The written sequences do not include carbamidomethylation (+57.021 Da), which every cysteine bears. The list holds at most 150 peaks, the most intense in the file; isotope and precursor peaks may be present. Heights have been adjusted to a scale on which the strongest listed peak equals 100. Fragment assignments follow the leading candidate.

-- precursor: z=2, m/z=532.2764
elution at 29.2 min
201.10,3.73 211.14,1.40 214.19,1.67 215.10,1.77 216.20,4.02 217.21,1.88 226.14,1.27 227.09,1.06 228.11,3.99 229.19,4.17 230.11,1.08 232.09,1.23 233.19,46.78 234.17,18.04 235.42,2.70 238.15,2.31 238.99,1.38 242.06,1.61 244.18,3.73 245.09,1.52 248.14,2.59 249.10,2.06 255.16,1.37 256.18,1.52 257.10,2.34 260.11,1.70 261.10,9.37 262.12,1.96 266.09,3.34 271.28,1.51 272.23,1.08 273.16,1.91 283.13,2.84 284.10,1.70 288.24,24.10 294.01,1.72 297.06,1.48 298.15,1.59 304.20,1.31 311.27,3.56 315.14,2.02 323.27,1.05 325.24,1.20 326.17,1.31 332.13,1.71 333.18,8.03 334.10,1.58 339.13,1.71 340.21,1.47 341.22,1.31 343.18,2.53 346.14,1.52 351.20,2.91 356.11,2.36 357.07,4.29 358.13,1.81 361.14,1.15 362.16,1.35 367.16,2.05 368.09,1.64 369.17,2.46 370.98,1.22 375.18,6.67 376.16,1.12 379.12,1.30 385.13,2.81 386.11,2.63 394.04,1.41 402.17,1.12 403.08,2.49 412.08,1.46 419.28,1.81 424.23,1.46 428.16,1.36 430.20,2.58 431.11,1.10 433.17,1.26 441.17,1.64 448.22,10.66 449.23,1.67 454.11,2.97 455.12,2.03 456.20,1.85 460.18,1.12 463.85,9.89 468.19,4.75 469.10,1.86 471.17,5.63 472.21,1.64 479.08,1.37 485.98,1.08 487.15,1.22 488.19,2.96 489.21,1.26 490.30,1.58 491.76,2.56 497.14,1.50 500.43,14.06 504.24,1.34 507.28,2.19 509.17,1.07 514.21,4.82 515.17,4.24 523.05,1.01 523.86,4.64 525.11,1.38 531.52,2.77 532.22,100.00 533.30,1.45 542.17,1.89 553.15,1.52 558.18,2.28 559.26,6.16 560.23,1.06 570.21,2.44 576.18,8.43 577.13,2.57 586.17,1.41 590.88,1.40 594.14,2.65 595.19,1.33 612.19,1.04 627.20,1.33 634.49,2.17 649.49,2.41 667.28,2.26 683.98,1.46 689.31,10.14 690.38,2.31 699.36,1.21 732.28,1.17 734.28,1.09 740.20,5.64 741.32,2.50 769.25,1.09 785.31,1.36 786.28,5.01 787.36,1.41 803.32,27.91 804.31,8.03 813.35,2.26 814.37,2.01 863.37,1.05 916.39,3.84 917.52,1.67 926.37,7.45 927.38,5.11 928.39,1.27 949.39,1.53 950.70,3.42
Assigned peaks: y2+ at 234.17, y3+ at 333.18, y4+ at 448.22, y5+ at 576.18, y6+ at 689.31, y7+ at 803.32, y8+ at 916.39, b2+ at 261.10, b3+ at 375.18, b4+ at 488.19, y4-H2O+ at 430.20, y5-NH3+ at 559.26, y7-NH3+ at 786.28, b3-H2O+ at 357.07, b4-NH3+ at 471.17, b7-NH3+ at 813.35, a2+ at 233.19, b3+ isotope at 376.16, y4+ isotope at 449.23, b4-NH3+ isotope at 472.21, b4+ isotope at 489.21, y5-NH3+ isotope at 560.23, y5+ isotope at 577.13, y6+ isotope at 690.38, y7-NH3+ isotope at 787.36, y7+ isotope at 804.31, y8+ isotope at 917.52
Interpretation: M(ox)INLQDVSK (confidence 99%)
Error: +0.3 ppm
Bond coverage: 7 of 8
Protein match: Methionine import ATP-binding protein MetN (metN, O32169)
Measured neutral mass: 1062.538 Da

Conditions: Source organism: Bacillus subtilis subsp. subtilis NCIB 3610 = ATCC 6051 = DSM 10. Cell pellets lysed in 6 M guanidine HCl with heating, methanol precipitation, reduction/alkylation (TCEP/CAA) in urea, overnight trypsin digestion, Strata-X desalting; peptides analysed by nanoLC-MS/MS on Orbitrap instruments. Sample details: strain: NCIB 3610; material: pellicle biofilm cells; time: 28 h. Protease: trypsin. Fragmentation by HCD. Expect fragment mass errors of up to 0.5 m/z.